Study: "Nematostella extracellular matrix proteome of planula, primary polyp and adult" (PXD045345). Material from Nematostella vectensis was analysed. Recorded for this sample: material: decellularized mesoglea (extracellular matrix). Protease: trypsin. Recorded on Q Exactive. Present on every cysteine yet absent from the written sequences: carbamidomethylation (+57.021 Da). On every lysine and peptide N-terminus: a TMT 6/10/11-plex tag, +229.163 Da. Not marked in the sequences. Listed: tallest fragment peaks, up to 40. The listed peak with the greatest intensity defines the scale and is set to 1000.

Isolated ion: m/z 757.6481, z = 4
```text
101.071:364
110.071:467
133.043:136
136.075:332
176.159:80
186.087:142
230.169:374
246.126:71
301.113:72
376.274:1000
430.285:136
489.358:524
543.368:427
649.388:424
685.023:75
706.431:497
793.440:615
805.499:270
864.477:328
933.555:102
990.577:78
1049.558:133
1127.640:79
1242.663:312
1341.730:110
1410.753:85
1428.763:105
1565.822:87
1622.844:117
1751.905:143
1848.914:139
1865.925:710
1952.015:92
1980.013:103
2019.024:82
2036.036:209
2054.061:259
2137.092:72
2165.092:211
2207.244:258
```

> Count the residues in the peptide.
24 residues in total.

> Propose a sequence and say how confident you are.
SLLYVQGHDVSHGQDLGQAGSCLK (99%)

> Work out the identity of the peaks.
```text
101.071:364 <Imm-Q>
110.071:467 <Imm-H>
133.043:136 <Imm-C(cam)>
136.075:332 <Imm-Y>
176.159:80 <?>
186.087:142 <int. QG>
230.169:374 <intact tag>
246.126:71 <?>
301.113:72 <int. GQD>
376.274:1000 <y1>
430.285:136 <b2>
489.358:524 <y2>
543.368:427 <b3>
649.388:424 <y3>
685.023:75 <?>
706.431:497 <b4>
793.440:615 <y5>
805.499:270 <b5>
864.477:328 <y6>
933.555:102 <b6>
990.577:78 <b7>
1049.558:133 <y8>
1127.640:79 <b8>
1242.663:312 <b9>
1341.730:110 <b10>
1410.753:85 <b11-18>
1428.763:105 <b11>
1565.822:87 <b12>
1622.844:117 <b13>
1751.905:143 <?>
1848.914:139 <b15-17>
1865.925:710 <b15>
1952.015:92 <?>
1980.013:103 <?>
2019.024:82 <?>
2036.036:209 <b17>
2054.061:259 <?>
2137.092:72 <?>
2165.092:211 <?>
2207.244:258 <?>
```